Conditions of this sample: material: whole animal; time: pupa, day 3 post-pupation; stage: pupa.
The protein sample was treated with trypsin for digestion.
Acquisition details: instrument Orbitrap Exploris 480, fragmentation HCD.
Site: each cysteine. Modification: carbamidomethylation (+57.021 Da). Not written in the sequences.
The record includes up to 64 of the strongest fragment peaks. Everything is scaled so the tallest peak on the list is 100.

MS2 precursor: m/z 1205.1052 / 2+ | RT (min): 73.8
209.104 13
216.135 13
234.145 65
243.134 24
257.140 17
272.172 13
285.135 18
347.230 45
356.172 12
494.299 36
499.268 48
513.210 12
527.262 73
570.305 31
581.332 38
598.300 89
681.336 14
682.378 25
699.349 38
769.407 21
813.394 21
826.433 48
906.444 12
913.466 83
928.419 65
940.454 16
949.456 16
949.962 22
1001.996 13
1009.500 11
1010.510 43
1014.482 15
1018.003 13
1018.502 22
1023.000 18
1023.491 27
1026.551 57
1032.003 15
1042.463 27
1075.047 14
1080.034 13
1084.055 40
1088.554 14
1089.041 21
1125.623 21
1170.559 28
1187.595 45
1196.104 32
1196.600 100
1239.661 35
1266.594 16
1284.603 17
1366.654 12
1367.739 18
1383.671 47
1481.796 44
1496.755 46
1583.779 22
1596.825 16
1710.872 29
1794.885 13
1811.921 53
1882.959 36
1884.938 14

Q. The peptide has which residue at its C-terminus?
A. Lysine, i.e. K.

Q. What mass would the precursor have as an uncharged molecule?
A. 2408.196 Da; that is (m/z − 1.00728) times 2.

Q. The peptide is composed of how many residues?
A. 22 residues in total.

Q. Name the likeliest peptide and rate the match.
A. LEFHATNDNKNVLSGSTSFISK (0.99)

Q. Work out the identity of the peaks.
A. 209.104: internal-HA | 216.135: y2-H2O | 234.145: y2 | 243.134: b2 | 257.140: internal-FH-CO | 285.135: internal-FH | 347.230: y3 | 356.172: internal-FHA | 494.299: y4 | 499.268: a4 | 527.262: b4 | 570.305: a5 | 581.332: y5 | 598.300: b5 | 681.336: b6-H2O | 682.378: y6 | 699.349: b6 | 769.407: y7 | 813.394: b7 | 826.433: y8 | 913.466: y9 | 928.419: b8 | 949.456: b18-H2O²⁺ | 949.962: b18-H2O²⁺+i | 1001.996: y19-NH3²⁺ | 1010.510: y19²⁺ | 1023.000: b19-H2O²⁺ | 1023.491: b19-NH3²⁺ | 1026.551: y10 | 1032.003: b19²⁺ | 1042.463: b9 | 1075.047: y20-H2O²⁺ | 1080.034: b20-NH3²⁺ | 1084.055: y20²⁺ | 1125.623: y11 | 1170.559: b10 | 1196.104: precursor-H2O²⁺ | 1196.600: precursor-NH3²⁺ | 1239.661: y12 | 1266.594: b11-H2O | 1284.603: b11 | 1366.654: b12-NH3 | 1383.671: b12 | 1481.796: y14 | 1496.755: b13 | 1583.779: b14 | 1596.825: y15 | 1710.872: y16 | 1794.885: y17-NH3 | 1811.921: y17 | 1882.959: y18

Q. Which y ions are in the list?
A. y2, y3, y4, y5, y6, y7, y8, y9, y10, y11, y12, y14, y15, y16, y17, y18, y19 and y20.

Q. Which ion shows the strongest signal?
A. The m/z 1196.600 peak is precursor-NH3²⁺, meaning the whole peptide after loss of ammonia.

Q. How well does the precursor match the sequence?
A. That is an error of -0.6 ppm, since the calculated m/z is 1205.1059.